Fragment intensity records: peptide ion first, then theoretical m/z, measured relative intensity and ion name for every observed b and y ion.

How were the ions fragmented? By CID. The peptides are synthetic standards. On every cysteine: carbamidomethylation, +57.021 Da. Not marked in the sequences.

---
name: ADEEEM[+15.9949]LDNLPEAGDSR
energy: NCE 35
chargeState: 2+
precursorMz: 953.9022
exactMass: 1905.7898
x: [262.151,316.114,377.178,434.199,445.157,479.733,505.237,537.247,574.199,634.279,667.306,721.234,731.332,796.349,834.319,844.416,860.870,918.384,949.346,958.459,1063.388,1073.486,1176.473,1186.570,1273.525,1333.605,1402.568,1462.648,1473.605,1530.626,1591.690,1645.653,1732.685]
RelativeIntensity: [0.01,0.01,0.01,0.05,0.01,0.01,0.07,0.01,0.01,0.02,0.01,0.02,1.00,0.01,0.06,0.12,0.01,0.01,0.01,0.01,0.06,0.11,0.56,0.05,0.01,0.04,0.03,0.02,0.05,0.01,0.01,0.02,0.01]
assignment: ["y2","b3","y3","y4","b4","y9(2+)","y5","y10(2+)","b5","y6","y12(2+)","b6","y7","y14(2+)","b7","y8","y15(2+)","y16(2+)","b8","y9","b9","y10","b10","y11","b11","y12","b12","y13","b13","b14","y14","b15","b16"]

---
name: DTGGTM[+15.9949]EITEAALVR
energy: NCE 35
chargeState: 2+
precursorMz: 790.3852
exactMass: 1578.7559
x: [274.103,274.187,331.125,380.222,387.271,432.173,436.764,458.309,501.285,529.346,574.803,579.208,625.326,653.837,658.388,682.348,708.250,732.872,759.436,821.335,872.520,922.382,1001.563,1051.425,1122.462,1148.598,1193.499,1249.646,1306.583,1306.667,1363.689,1405.651]
RelativeIntensity: [0.13,0.13,0.01,0.01,0.37,0.05,0.01,0.29,0.01,0.29,0.05,0.06,0.08,0.05,0.29,0.45,0.11,0.15,1.00,0.25,0.33,0.08,0.32,0.09,0.11,0.23,0.20,0.05,0.14,0.14,0.03,0.18]
assignment: ["b3","y2","b4","y7(2+)","y3","b5","y8(2+)","y4","y9(2+)","y5","y10(2+)","b6","y11(2+)","y12(2+)","y6","y13(2+)","b7","y14(2+)","y7","b8","y8","b9","y9","b10","b11","y10","b12","y11","b13","y12","y13","b14"]

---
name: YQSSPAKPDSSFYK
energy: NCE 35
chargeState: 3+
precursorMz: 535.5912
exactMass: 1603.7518
x: [229.126,292.129,310.176,316.158,373.671,379.161,381.693,422.198,430.219,457.245,466.193,486.245,487.733,531.249,544.277,563.246,570.290,574.765,631.309,634.283,648.299,657.322,721.352,729.830,746.336,762.378,843.388,859.431,971.483,974.458,1042.520,1139.573,1226.605,1295.590]
RelativeIntensity: [0.01,0.17,0.01,0.01,0.01,0.02,0.01,0.06,0.01,0.01,0.01,0.01,0.01,0.01,0.01,0.01,0.09,0.01,0.03,0.02,0.08,1.00,0.04,0.02,0.01,0.01,0.03,0.01,0.01,0.01,0.01,0.01,0.01,0.01]
assignment: ["y3(2+)","b2","y2","y5(2+)","y6(2+)","b3","b7(2+)","y7(2+)","b8(2+)","y3","b4","y8(2+)","b9(2+)","b10(2+)","y4","b5","y10(2+)","b11(2+)","y5","b6","b12(2+)","y12(2+)","y13(2+)","b13(2+)","y6","b7","y7","b8","y8","b9","y9","y10","y11","b12"]

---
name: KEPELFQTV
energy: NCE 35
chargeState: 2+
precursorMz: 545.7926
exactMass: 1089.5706
x: [219.134,258.145,299.166,347.193,355.198,436.729,484.240,487.253,494.261,597.324,607.345,736.388,744.393,833.440,872.451,962.483,973.499]
RelativeIntensity: [0.19,0.04,0.04,0.10,0.01,0.03,0.09,1.00,0.22,0.31,0.05,0.01,0.22,0.18,0.35,0.01,0.08]
assignment: ["y2","b2","b5(2+)","y3","b3","b7(2+)","b4","b8(2+)","y4","b5","y5","y6","b6","y7","b7","y8","b8"]